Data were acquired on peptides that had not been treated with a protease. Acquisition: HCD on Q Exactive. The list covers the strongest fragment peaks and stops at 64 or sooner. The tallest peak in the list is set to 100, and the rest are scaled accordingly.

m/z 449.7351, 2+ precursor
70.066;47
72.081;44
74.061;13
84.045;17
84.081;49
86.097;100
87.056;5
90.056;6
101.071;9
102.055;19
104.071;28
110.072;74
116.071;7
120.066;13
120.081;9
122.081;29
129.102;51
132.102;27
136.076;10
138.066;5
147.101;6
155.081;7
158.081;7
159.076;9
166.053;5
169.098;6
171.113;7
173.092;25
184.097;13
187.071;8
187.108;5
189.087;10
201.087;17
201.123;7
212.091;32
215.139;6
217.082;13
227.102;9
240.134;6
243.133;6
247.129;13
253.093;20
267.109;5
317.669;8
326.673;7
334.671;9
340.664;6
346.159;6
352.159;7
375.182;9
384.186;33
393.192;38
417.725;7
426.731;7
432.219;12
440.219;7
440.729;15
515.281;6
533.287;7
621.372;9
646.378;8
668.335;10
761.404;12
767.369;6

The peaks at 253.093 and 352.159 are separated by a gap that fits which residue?
The separation is 99.066, consistent with valine (V) at residue mass 99.068.

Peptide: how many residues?
Residues: 8.

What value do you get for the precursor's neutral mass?
897.456 Da [(m/z − 1.00728) × 2].

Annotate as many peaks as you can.
immonium V 72.081, immonium T 74.061, immonium K-NH3 84.081, immonium L/I 86.097, immonium H 110.072, y1 132.102, y2 247.129, b2 253.093, b6-H2O(2+) 317.669, b6(2+) 326.673, b3 352.159, b7-H2O(2+) 375.182, b7(2+) 384.186, precursor-H2O(2+) 440.729, b5-H2O 533.287, y6 646.378, y7 761.404, b7 767.369

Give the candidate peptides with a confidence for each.
HDVKATDL
Confidence: 90%

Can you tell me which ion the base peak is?
The m/z 86.097 peak is immonium L/I, meaning the immonium ion of leucine or isoleucine.

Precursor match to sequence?
Error in ppm: +0.1 (calculated m/z 449.7351).

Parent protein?
Proton-coupled zinc antiporter SLC30A9, mitochondrial (SLC30A9, Q6PML9), residues 476 to 483.

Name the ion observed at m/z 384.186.
The ion at m/z 384.186 is b7(2+), corresponding to the first 7 residues (HDVKATD), charge 2+.